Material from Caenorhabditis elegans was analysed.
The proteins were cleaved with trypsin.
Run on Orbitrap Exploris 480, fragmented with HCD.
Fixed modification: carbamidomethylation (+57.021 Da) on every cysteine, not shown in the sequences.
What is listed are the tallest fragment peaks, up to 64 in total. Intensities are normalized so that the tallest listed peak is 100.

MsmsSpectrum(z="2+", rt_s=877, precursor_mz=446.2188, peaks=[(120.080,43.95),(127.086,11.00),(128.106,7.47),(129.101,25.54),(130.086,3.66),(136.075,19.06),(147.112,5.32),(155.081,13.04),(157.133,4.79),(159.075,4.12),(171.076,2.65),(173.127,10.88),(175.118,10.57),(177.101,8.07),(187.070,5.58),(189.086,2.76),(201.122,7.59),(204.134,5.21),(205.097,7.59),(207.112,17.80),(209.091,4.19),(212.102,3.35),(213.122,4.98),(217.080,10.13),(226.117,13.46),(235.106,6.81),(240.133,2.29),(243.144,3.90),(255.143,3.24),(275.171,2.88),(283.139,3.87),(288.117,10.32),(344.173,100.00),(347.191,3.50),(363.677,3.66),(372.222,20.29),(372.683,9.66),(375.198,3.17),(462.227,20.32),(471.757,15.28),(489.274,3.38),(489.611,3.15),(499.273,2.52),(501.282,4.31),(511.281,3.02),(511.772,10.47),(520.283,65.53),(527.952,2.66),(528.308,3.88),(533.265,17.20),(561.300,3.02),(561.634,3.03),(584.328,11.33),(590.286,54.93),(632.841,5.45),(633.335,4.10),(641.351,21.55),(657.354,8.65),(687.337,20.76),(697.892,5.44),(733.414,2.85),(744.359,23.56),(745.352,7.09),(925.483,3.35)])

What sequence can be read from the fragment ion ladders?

Taking the precursor at m/z 446.2188 with its charge of 2+, we get a neutral mass of 890.423 Da.

y series from the C-terminal end, starting value H2O + H+ (19.018):
y1 175.118: +156.100 = R
y3 375.198: +200.080 = a gap (could be A + E, in either order)
y4 462.227: +87.029 = S
y5 533.265: +71.038 = A
y6 590.286: +57.021 = G
y7 687.337: +97.051 = P
y8 744.359: +57.022 = G
Last y ion to MH+: 147.07 = F

These steps get as far as FGPGAS<gap 200.080>R, leaving the gaps open.

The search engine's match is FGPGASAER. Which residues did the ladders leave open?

200.080: AE, 200.080 by calculation
Whole peptide: calculated 890.425 Da, measured 890.423.

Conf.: confident, 99%
Fragment ions:
- 120.080: F immonium
- 127.086: internal GP-CO
- 155.081: internal GP
- 159.075: internal AS
- 175.118: y1
- 177.101: a2
- 205.097: b2
- 212.102: internal GPG
- 226.117: internal PGA
- 283.139: internal GPGA
- 288.117: internal SAE
- 344.173: y7(2+)
- 363.677: y8-H2O(2+)
- 372.683: y8(2+)
- 375.198: y3
- 462.227: y4
- 533.265: y5
- 590.286: y6
- 687.337: y7
- 744.359: y8